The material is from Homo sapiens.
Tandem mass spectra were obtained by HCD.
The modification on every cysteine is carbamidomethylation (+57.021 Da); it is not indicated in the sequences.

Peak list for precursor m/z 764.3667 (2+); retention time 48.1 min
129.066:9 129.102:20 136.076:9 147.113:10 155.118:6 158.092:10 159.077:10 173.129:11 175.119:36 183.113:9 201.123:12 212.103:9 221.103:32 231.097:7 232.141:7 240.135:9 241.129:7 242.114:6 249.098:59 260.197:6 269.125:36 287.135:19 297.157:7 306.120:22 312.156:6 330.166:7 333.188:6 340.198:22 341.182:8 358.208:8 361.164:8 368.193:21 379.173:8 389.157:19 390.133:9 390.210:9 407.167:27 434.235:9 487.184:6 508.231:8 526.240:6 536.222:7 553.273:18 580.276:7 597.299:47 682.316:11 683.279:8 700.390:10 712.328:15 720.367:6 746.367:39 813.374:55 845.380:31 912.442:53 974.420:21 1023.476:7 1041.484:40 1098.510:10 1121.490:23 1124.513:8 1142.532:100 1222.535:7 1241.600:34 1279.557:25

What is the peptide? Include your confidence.
GAGTVTEVTDYTTGR
Reliability: confident

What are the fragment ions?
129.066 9 b2
129.102 20 none
136.076 9 imm(Y)
147.113 10 none
155.118 6 none
158.092 10 a3
159.077 10 int GT
173.129 11 int TV-CO
175.119 36 y1
183.113 9 int TV-H2O
201.123 12 int TV
212.103 9 none
221.103 32 none
231.097 7 int TE
232.141 7 y2
240.135 9 none
241.129 7 none
242.114 6 none
249.098 59 none
260.197 6 none
269.125 36 b4-H2O
287.135 19 b4
297.157 7 none
306.120 22 none
312.156 6 int VTE-H2O
330.166 7 int VTE
333.188 6 y3
340.198 22 none
341.182 8 none
358.208 8 none
361.164 8 none
368.193 21 b5-H2O
379.173 8 none
389.157 19 none
390.133 9 none
390.210 9 none
407.167 27 none
434.235 9 y4
487.184 6 none
508.231 8 none
526.240 6 none
536.222 7 none
553.273 18 none
580.276 7 y5-NH3
597.299 47 y5
682.316 11 none
683.279 8 none
700.390 10 none
712.328 15 y6
720.367 6 none
746.367 39 none
813.374 55 y7
845.380 31 none
912.442 53 y8
974.420 21 none
1023.476 7 y9-H2O
1041.484 40 y9
1098.510 10 none
1121.490 23 none
1124.513 8 y10-H2O
1142.532 100 y10
1222.535 7 none
1241.600 34 y11
1279.557 25 none

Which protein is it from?
Long-chain-fatty-acid--CoA ligase 4 (ACSL4, O60488), residues 473 to 487.

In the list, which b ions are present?
b2 and b4.

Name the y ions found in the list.
y1, y2, y3, y4, y5, y6, y7, y8, y9, y10 and y11.